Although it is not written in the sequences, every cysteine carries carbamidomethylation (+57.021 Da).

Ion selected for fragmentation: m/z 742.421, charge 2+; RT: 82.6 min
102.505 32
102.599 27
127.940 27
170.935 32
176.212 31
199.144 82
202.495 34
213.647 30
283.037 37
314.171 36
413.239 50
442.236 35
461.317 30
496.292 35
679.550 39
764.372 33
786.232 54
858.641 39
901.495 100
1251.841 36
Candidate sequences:
1) VVVDVAPPSVSSSKL | tentative, 60%
Identified fragments: 199.144 (b2) | 314.171 (int. VVD) | 413.239 (b4) | 901.495 (y9)

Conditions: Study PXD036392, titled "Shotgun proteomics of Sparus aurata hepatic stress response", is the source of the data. Species: Sparus aurata. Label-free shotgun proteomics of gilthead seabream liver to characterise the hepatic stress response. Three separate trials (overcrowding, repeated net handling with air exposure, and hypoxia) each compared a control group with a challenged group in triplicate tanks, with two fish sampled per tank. Conditions of this sample: material: liver; trial: net handling; time: 45 days. Proteins were proteolysed with trypsin. Acquired on Q Exactive.